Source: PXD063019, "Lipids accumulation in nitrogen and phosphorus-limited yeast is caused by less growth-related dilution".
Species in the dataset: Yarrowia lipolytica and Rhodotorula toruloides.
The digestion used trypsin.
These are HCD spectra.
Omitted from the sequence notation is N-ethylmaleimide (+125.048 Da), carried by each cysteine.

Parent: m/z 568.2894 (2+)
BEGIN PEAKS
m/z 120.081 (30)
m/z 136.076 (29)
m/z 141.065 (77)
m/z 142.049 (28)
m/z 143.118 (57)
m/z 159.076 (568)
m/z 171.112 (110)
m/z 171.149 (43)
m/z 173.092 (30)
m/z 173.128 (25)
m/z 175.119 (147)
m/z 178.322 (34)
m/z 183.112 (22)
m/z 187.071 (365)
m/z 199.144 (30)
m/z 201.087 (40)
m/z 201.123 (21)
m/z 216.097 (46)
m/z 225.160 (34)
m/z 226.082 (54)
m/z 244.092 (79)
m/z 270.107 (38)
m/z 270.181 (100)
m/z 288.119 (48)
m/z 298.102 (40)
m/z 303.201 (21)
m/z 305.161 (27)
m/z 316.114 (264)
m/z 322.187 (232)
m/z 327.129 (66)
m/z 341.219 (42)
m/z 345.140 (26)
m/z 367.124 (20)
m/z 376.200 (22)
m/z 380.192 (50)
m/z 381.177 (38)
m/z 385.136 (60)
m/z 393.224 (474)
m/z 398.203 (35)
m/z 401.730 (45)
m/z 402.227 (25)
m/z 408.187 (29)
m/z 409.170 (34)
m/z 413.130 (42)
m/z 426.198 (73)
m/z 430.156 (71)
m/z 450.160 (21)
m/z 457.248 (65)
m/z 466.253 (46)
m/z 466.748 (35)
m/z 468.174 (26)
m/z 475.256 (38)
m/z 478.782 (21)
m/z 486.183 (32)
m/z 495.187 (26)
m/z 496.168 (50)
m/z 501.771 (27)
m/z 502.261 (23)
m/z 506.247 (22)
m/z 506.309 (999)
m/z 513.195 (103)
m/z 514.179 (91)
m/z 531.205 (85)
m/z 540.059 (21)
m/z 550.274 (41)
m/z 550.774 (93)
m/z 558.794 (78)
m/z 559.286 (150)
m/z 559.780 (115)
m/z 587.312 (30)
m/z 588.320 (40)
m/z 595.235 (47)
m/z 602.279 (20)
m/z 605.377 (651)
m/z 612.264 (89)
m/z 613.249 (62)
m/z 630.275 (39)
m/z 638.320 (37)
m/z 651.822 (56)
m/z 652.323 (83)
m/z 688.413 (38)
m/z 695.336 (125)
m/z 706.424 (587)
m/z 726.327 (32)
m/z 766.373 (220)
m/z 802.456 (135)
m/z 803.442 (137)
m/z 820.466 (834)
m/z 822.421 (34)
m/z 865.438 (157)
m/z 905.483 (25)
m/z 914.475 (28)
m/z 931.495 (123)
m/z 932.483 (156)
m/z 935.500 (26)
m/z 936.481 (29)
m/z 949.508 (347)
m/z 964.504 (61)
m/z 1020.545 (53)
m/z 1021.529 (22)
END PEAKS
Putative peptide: N[Deamidated]AENTVLAFR
ID confidence: 98%
Molecular formula: C49H78N14O17 | Calculated mass: 1134.5669 Da | Error: -2.4 ppm | Matched intensity: 76% | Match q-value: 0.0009 | Measured neutral mass: 1134.564 Da | Order not fixed by the main ion series: none
Interpreted peaks: Imm-F (120.081), a2 (159.076), int(AE-CO) (173.092), int(TV-CO) (173.128), y1 (175.119), int(TV-H2O) (183.112), b2 (187.071), int(AE) (201.087), int(TV) (201.123), int(NT) (216.097), int(EN-H2O) (226.082), int(EN) (244.092), a3 (288.119), b3-H2O (298.102), y2-NH3 (305.161), b3 (316.114), y2 (322.187), int(ENT-H2O) (327.129), int(ENT) (345.140), y3-NH3 (376.200), y3 (393.224), y7-H2O++ (401.730), y7-NH3++ (402.227), b4-NH3 (413.130), b4 (430.156), y8-H2O++ (466.253), y8-NH3++ (466.748), y8++ (475.256), y9-H2O++ (501.771), y9-NH3++ (502.261), y4 (506.309), b5-H2O (513.195), b5-NH3 (514.179), b5 (531.205), precursor-H2O++ (559.286), precursor-NH3++ (559.780), a6 (602.279), y5 (605.377), b6-H2O (612.264), b6-NH3 (613.249), b6 (630.275), y6-H2O (688.413), y6 (706.424), b7-NH3 (726.327), y7-H2O (802.456), y7-NH3 (803.442), y7 (820.466), y8-H2O (931.495), y8-NH3 (932.483), y8 (949.508), y9 (1020.545)